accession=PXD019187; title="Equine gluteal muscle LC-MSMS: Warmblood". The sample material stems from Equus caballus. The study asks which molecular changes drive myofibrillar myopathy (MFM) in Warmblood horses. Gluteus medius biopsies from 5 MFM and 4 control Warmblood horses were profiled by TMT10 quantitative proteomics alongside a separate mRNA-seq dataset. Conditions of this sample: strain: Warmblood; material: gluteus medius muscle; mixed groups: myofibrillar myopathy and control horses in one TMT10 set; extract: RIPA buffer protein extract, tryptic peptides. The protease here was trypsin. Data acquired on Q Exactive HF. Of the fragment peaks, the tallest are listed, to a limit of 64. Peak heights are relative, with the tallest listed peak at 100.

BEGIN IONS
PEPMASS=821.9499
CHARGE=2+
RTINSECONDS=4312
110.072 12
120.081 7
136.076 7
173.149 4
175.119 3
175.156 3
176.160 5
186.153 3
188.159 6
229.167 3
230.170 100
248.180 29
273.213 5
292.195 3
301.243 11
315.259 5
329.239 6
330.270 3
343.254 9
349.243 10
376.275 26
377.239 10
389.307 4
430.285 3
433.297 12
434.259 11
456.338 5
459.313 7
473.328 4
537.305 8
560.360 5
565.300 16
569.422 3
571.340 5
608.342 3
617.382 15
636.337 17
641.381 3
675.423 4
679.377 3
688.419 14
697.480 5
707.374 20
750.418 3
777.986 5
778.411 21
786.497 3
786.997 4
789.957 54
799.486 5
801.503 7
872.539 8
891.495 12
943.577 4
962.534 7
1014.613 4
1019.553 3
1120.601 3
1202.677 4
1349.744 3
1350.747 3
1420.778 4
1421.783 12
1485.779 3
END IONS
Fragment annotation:
120.081 → imm(F)
230.170 → intact tag
349.243 → a1
376.275 → y1
377.239 → b1
434.259 → b2
459.313 → y2-CH4SO
537.305 → a3
560.360 → y3-CH4SO
565.300 → b3
608.342 → a4
617.382 → y4-CH4SO
636.337 → b4
679.377 → a5
688.419 → y5-CH4SO
707.374 → b5
750.418 → a6
778.411 → b6
789.957 → p-CH4SO(2+)
801.503 → y6-CH4SO
872.539 → y7-CH4SO
891.495 → b7
943.577 → y8-CH4SO
962.534 → b8
1014.613 → y9-CH4SO
1019.553 → b9
1120.601 → b10
1202.677 → y11-CH4SO
Best hit: (tmt)-FGMAAALAGTM(ox)K(tmt)
P(correct): 99%
Mods: a TMT 6/10/11-plex tag on the N-terminus, oxidation on M11 and a TMT 6/10/11-plex tag on K12 | Formula: C67[13C]8H125N15[15N]2O19S2 | Theoretical neutral mass: 1641.8988 Da | Mass error: -8.3 ppm | Bonds covered: 11 of 11 | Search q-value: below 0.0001 | Protein: Very long-chain specific acyl-CoA dehydrogenase, mitochondrial (ACADVL, A0A3Q2H2J1) | Residues: 342-353 | Stretches of unproven order: none